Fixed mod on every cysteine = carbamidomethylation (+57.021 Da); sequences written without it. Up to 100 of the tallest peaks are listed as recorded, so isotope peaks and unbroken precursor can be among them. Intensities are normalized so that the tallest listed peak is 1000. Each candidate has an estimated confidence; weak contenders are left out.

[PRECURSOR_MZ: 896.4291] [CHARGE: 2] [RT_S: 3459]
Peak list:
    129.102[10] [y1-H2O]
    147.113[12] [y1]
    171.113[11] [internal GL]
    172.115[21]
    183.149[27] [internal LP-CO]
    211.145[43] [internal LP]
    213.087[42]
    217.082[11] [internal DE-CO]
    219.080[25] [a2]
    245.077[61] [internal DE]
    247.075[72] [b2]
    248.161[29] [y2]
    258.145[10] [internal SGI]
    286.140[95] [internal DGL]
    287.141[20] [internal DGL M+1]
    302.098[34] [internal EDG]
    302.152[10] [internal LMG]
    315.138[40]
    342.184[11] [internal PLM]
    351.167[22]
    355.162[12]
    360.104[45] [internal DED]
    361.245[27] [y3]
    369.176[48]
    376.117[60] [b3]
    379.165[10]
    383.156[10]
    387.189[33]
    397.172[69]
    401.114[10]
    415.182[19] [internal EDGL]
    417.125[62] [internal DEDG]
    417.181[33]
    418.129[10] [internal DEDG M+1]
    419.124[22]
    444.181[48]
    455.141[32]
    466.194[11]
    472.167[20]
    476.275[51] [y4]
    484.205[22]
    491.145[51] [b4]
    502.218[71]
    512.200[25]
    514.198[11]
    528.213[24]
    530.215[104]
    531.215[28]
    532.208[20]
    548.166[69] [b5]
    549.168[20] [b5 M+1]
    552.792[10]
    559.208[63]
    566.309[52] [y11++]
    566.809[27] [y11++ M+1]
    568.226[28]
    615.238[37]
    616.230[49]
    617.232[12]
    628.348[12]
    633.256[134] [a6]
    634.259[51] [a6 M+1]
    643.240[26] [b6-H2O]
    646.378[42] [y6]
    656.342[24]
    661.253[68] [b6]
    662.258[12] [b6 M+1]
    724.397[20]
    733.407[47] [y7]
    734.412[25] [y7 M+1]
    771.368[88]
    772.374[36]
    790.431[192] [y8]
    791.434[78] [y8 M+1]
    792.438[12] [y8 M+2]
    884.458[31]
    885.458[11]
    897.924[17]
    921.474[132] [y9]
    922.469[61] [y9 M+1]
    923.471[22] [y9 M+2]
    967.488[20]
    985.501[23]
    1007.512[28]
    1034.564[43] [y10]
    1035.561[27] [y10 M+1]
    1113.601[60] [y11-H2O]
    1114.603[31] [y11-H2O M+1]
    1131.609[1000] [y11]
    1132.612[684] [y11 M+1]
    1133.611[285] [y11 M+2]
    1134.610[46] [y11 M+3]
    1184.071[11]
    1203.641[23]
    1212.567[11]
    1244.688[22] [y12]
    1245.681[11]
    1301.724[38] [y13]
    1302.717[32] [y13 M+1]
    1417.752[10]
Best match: MDEDGLPLMGSGIDLTK
Reliability: 99%
Modified residues: none | Monoisotopic mass: 1790.8430 Da | Cleavages seen: 14 of 16 | Species: Homo sapiens | Residues whose order the peaks leave open: M1-D2, G12-I13

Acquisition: The sample analysed here came from Homo sapiens. Cleaved with trypsin. The technique used to fragment the peptides was HCD.